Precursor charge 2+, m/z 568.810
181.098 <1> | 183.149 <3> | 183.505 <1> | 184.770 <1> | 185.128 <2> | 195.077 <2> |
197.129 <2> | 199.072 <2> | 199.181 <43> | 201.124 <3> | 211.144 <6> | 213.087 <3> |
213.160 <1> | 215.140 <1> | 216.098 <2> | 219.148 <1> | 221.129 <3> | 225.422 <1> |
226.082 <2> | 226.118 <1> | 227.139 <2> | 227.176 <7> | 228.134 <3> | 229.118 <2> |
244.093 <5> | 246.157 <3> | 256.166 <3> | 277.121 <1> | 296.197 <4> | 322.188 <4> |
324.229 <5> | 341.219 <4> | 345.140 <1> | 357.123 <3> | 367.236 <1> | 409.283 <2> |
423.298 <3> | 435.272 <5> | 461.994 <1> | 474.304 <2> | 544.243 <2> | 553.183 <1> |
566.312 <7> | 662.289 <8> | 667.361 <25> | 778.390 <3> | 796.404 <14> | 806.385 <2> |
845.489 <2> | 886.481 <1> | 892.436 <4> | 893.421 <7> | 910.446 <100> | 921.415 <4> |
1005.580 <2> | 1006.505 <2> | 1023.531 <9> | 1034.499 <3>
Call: LINETMLFR
Conf.: almost certain, 99%
Also possible: none
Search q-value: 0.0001; Species: Saccharomyces cerevisiae; Measured neutral mass: 1135.605 Da; Order not fixed by the main ion series: F8-R9
Marked peaks: 322.188 -> y2 +FR, 435.272 -> y3 +L, 566.312 -> y4 +M, 667.361 -> y5 +T, 796.404 -> y6 +E, 910.446 -> y7 +N, 1023.531 -> y8 +I, 227.176 -> b2 +LI, 341.219 -> b3 +N, 778.390 -> y6-H2O, 892.436 -> y7-H2O, 893.421 -> y7-NH3, 1006.505 -> y8-NH3, 199.181 -> a2, 216.098 -> internal NE-CO, 226.082 -> internal NE-H2O, 228.134 -> internal IN, 244.093 -> internal NE, 345.140 -> internal NET

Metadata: The sample was obtained from Saccharomyces cerevisiae. Experimental condition: material: affinity pull-down eluate. Protease used: trypsin. Data were collected on Orbitrap Fusion Lumos. The software merged each recognised isotope cluster into one peak at charge 1.